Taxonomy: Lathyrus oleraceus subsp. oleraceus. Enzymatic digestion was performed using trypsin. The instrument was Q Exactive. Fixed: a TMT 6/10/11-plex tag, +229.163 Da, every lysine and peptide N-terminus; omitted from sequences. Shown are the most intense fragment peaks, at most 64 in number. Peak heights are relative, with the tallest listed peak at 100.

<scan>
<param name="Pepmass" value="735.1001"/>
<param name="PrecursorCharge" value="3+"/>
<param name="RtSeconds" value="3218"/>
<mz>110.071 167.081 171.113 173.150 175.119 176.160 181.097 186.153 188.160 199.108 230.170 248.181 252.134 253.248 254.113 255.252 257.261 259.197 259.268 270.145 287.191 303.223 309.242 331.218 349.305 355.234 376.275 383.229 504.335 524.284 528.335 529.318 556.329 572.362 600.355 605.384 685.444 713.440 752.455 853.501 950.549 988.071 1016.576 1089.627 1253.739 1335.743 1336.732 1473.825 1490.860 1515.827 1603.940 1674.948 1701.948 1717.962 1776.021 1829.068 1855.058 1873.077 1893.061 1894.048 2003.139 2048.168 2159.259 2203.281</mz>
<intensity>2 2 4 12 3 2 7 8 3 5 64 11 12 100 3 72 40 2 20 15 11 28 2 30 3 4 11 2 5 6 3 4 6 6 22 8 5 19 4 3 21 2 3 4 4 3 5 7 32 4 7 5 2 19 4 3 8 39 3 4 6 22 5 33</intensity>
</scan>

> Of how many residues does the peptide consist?
Residue count: 16.

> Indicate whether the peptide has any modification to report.
The answer is no.

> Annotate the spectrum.
376.275: y(1) +K | 504.335: y(2) +Q | 605.384: y(3) +T | 752.455: y(4) +F | 853.501: y(5) +T | 950.549: y(6) +P | 1490.860: y(11) | 1603.940: y(12) +L | 1776.021: y(14) +TA | 1873.077: y(15) +P | 331.218: b(1) +T | 529.318: b(3) +PT | 600.355: b(4) +A | 713.440: b(5) +L | 1253.739: b(10) | 1089.627: y(7)-NH3 | 1473.825: y(11)-NH3 | 1855.058: y(15)-H2O | 303.223: a(1) | 572.362: a(4) | 685.444: a(5) | 2203.281: p | 252.134: int PTA-H2O | 270.145: int PTA | 383.229: int PTAL | 230.170: whole tag

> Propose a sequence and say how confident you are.
  TPTALPSSLRPTFTQK [99%]

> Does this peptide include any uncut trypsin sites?
Count: 0.